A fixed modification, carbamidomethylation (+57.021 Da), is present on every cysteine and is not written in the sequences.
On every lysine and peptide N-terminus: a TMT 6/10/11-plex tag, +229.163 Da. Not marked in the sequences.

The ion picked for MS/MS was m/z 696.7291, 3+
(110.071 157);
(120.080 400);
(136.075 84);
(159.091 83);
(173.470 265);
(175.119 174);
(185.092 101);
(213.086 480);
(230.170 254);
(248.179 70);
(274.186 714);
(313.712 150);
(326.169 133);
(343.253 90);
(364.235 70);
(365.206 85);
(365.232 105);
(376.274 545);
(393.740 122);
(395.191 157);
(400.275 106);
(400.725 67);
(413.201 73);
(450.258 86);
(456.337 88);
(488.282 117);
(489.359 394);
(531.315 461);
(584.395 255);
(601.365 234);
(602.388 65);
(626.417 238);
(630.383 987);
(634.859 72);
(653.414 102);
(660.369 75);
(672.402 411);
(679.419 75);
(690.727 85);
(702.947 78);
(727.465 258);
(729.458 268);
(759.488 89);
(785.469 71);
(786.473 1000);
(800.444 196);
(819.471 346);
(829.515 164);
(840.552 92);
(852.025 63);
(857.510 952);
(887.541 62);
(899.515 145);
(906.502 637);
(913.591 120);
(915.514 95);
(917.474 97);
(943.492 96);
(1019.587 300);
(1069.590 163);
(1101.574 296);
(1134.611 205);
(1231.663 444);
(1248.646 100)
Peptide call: GLMVVGAPDLSFAIVDVR - secure
PTMs: only the fixed ones | Monoisotopic mass: 2087.1652 Da | Source protein: NAD-dependent epimerase/dehydratase domain-containing protein (CTHT_0049530, G0SBA6) | Protein's organism: Chaetomium thermophilum | Measured neutral mass: 2087.165 Da
Identified fragments: F immonium 120.080; y1 175.119; int PD-CO 185.092; int PD 213.086; intact tag 230.170; y2 274.186; int PDL 326.169; b2 400.275; int PDLS 413.201; y4 488.282; b3 531.315; y5 601.365; a4 602.388; b4 630.383; y6 672.402; prec-H2O³⁺ 690.727; b5 729.458; b6 786.473; y7 819.471; a7 829.515; b7 857.510; y8 906.502; y9 1019.587; b9 1069.590; y10 1134.611; y11 1231.663

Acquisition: Sample from Thermochaetoides thermophila. The sample: strain: CGMCC 3.17990; material: mycelium; medium: CCM medium; time: 3 days growth; temperature: 30, 50 and 55 °C mixed in one TMT set; fraction: 17. Enzyme: trypsin. The mass spectrometer used was Q Exactive Plus, with HCD as the fragmentation method.